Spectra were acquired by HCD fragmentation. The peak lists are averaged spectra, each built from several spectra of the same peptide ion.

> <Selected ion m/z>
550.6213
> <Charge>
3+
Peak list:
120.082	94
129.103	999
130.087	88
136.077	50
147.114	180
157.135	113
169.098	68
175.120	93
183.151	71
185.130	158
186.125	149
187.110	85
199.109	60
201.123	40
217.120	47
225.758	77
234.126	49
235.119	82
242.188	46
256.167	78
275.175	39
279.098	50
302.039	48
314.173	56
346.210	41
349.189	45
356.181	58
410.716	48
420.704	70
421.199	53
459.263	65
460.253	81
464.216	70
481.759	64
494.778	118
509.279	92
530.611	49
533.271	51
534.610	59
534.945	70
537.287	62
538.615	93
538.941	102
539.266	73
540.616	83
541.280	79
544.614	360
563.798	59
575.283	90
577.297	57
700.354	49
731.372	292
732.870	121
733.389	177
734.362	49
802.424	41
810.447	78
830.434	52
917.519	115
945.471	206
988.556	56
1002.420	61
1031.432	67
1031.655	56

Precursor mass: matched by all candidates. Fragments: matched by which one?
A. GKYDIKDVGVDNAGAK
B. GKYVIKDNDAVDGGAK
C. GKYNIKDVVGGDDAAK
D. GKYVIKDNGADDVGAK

Candidate A, GKYDIKDVGVDNAGAK. The counts of b and y ions that match are 15 for A, 5 for B, 5 for C and 5 for D.

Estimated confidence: 99%
Peak identities: 147.114: y1, 275.175: y3, 346.210: y4, 460.253: y5, 575.283: y6, 731.372: y8, 830.434: y9, 945.471: y10, 537.287: y11²⁺, 732.870: y14²⁺, 186.125: b2, 349.189: b3, 464.216: b4, 577.297: b5, 410.716: b7²⁺, 129.103: y1-H2O, 130.087: y1-NH3, 201.123: y2-NH3, 169.098: b2-NH3, 802.424: b7-H2O, 544.614: precursor-H2O³⁺, 256.167: internal-VGV, 136.077: immonium Y